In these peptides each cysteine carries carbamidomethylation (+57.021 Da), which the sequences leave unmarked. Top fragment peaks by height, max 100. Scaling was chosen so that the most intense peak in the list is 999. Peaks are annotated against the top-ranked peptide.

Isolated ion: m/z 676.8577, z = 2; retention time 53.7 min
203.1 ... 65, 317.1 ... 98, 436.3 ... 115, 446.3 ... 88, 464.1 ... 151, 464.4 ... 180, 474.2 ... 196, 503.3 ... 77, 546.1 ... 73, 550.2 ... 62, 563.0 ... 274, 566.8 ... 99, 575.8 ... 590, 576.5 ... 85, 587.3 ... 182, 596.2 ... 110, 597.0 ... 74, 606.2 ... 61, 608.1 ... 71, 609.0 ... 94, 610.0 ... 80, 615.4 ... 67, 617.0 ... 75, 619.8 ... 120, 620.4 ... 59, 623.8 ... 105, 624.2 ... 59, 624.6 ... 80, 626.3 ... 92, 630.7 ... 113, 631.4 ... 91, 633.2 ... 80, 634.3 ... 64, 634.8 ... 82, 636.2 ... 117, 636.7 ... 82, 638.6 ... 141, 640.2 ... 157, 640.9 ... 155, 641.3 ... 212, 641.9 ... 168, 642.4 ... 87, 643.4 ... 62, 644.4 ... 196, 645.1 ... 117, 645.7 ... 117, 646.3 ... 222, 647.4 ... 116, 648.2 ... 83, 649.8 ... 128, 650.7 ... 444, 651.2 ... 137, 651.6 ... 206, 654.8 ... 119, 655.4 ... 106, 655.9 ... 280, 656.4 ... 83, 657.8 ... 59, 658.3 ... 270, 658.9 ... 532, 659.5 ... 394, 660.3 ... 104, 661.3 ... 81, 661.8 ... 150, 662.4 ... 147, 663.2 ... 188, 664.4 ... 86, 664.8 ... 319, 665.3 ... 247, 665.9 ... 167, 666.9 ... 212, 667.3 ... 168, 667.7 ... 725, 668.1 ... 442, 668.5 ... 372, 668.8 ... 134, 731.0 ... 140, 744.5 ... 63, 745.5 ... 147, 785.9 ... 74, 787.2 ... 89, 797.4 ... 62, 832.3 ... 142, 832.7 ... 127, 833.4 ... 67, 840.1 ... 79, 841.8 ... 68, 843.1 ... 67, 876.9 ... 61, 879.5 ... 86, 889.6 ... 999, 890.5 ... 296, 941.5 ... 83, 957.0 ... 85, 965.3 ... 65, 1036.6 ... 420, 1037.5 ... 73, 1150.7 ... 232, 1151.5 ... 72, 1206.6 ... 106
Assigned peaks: 474.2 = y4, 587.3 = y5, 658.3 = y6, 745.5 = y7, 832.7 = y8, 889.6 = y9, 1036.6 = y10, 1150.7 = y11, 575.8 = y11²⁺, 203.1 = b2, 317.1 = b3, 464.4 = b4, 879.5 = b9, 1206.6 = b12, 446.3 = b4-H2O, 503.3 = b5-H2O, 667.7 = precursor-H2O²⁺, 890.5 = y9 M+1, 1037.5 = y10 M+1, 1151.5 = y11 M+1
Peptide call: TTNFGSSALDLVK - 0.99
Molecular formula: C59H97N15O21
Calculated monoisotopic mass: 1351.6983 Da
Mass error: +1.8 ppm
Share of listed intensity explained: 32%
Order not shown by the fragments: D10-V12

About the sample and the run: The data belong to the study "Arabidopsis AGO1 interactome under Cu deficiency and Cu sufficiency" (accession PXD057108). The sample under study is from Arabidopsis thaliana. Experimental condition: strain: Col-0; material: seedlings; time: 12 days growth; extract: Strep-Tactin affinity purification of TST-AGO1 complexes. Protease used: trypsin. Fragmentation by CID; spectra measured on Orbitrap Fusion. Low-resolution MS/MS; allow 0.5 m/z on fragment masses.